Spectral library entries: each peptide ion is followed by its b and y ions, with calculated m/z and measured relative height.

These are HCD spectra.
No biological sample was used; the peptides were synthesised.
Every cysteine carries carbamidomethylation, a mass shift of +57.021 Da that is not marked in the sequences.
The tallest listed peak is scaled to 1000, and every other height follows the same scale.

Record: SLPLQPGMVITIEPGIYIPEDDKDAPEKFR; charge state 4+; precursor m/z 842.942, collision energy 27
175.119 / 41 y1
201.123 / 50 b2
298.176 / 15 b3
539.319 / 73 b5
664.002 / 501 y17+++
676.378 / 18 y5
723.847 / 247 y12++
747.415 / 61 y6
780.389 / 98 y13++
816.088 / 17 y21+++
824.433 / 78 b8
861.920 / 148 y14++
918.462 / 43 y15++
923.502 / 40 b9
944.149 / 111 y25+++
946.973 / 97 y16++
995.499 / 1000 y17++
1036.586 / 133 b10
1060.021 / 202 y18++
1116.563 / 87 y19++
1167.087 / 141 y20++
1223.629 / 52 y21++
1446.686 / 105 y12

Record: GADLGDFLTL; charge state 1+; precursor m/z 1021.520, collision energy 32
129.066 / 85 b2
132.102 / 18 y1
233.150 / 279 y2
244.093 / 861 b3
346.234 / 60 y3
357.177 / 522 b4
414.198 / 279 b5
529.225 / 563 b6
676.294 / 1000 b7
778.435 / 24 y7
789.378 / 306 b8
890.425 / 134 b9

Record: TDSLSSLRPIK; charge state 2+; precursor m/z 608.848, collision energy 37
147.113 / 99 y1
217.082 / 624 b2
260.197 / 15 y2
304.114 / 405 b3
357.250 / 121 y3
400.753 / 45 y7++
417.198 / 14 b4
430.727 / 6 b8++
457.295 / 41 y8++
479.254 / 2 b9++
500.811 / 79 y9++
504.230 / 8 b5
513.351 / 89 y4
558.325 / 38 y10++
591.262 / 2 b6
626.435 / 107 y5
713.467 / 314 y6
800.499 / 1000 y7
860.447 / 41 b8
913.583 / 168 y8
957.500 / 4 b9
1000.615 / 281 y9
1070.584 / 17 b10
1115.642 / 44 y10

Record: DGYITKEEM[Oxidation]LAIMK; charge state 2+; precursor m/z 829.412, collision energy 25
147.113 / 315 y1
278.153 / 525 y2
336.119 / 672 b3
391.237 / 279 y3
449.203 / 174 b4
550.251 / 390 b5
605.315 / 332 y10++
634.297 / 242 b11++
661.857 / 316 y11++
771.899 / 795 y13++
807.388 / 1000 b7
1108.574 / 233 y9
1209.622 / 675 y10
1267.588 / 304 b11

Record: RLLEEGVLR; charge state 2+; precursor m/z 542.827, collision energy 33
175.119 / 1000 y1
270.192 / 44 b2
288.203 / 49 y2
321.184 / 14 b5++
349.695 / 33 b6++
383.277 / 46 b3
387.271 / 16 y3
399.229 / 13 b7++
444.293 / 380 y4
455.771 / 7 b8++
512.319 / 227 b4
573.336 / 276 y5
641.362 / 214 b5
698.383 / 300 b6
702.378 / 126 y6
797.452 / 434 b7
815.462 / 261 y7
910.536 / 231 b8
928.546 / 299 y8

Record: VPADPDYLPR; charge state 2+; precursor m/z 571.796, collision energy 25
175.119 / 3 y1
197.128 / 68 b2
268.166 / 24 b3
272.172 / 22 y2
380.703 / 38 y6++
383.193 / 140 b4
385.256 / 12 y3
438.217 / 17 y7++
473.735 / 1 y8++
480.245 / 2 b5
522.261 / 1000 y9++
548.319 / 52 y4
595.272 / 16 b6
663.346 / 11 y5
758.336 / 3 b7
760.399 / 290 y6
871.420 / 6 b8
875.426 / 85 y7
946.463 / 133 y8
1043.516 / 42 y9

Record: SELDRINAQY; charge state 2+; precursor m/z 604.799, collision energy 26
182.081 / 669 y1
217.082 / 1000 b2
310.140 / 297 y2
330.166 / 109 b3
381.177 / 102 y3
414.714 / 175 b7++
445.193 / 37 b4
450.233 / 493 b8++
495.220 / 38 y4
514.262 / 401 b9++
601.294 / 193 b5
608.304 / 18 y5
714.378 / 374 b6
764.405 / 61 y6
828.421 / 698 b7
879.432 / 213 y7
899.458 / 982 b8
992.516 / 454 y8
1027.517 / 764 b9

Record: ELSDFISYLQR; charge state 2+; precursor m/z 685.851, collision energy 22
175.119 / 104 y1
243.134 / 240 b2
303.178 / 156 y2
330.166 / 47 b3
416.262 / 195 y3
445.193 / 72 b4
463.758 / 25 y7++
521.272 / 9 y8++
564.788 / 48 y9++
579.325 / 208 y4
592.261 / 157 b5
621.330 / 19 y10++
666.357 / 1000 y5
705.345 / 117 b6
779.441 / 361 y6
792.377 / 21 b7
926.509 / 113 y7
955.441 / 12 b8
1041.536 / 76 y8
1068.525 / 9 b9
1128.568 / 250 y9
1196.583 / 7 b10
1241.652 / 1 y10

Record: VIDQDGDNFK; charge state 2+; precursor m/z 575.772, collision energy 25
147.113 / 17 y1
213.160 / 355 b2
294.181 / 15 y2
328.187 / 76 b3
408.224 / 29 y3
412.183 / 14 y7++
456.245 / 17 b4
469.696 / 49 y8++
523.251 / 9 y4
526.238 / 83 y9++
571.272 / 20 b5
580.273 / 95 y5
628.294 / 1 b6
695.299 / 135 y6
743.321 / 5 b7
823.358 / 108 y7
857.364 / 4 b8
938.385 / 1000 y8
1004.432 / 7 b9
1051.469 / 74 y9

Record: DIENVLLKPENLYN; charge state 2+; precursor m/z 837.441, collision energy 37
133.061 / 617 y1
229.118 / 1000 b2
296.124 / 632 y2
358.161 / 634 b3
439.224 / 117 y7++
472.204 / 759 b4
523.251 / 27 y4
552.308 / 55 y9++
571.272 / 968 b5
684.356 / 245 b6
689.882 / 11 b12++
723.385 / 13 y12++
749.346 / 358 y6
797.440 / 78 b7
877.441 / 238 y7
990.525 / 94 y8
1103.609 / 93 y9
1151.631 / 25 b10
1202.678 / 12 y10
1265.674 / 44 b11

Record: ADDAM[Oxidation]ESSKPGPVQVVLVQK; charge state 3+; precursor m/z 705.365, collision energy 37
147.113 / 421 y1
187.071 / 552 b2
244.166 / 161 y4++
275.171 / 254 y2
302.098 / 1000 b3
373.135 / 327 b4
374.240 / 244 y3
487.324 / 184 y4
520.171 / 80 b5
582.361 / 216 y11++
586.392 / 157 y5
646.408 / 104 y12++
733.440 / 106 y14++
813.519 / 164 y7
1066.662 / 96 y10
1163.715 / 512 y11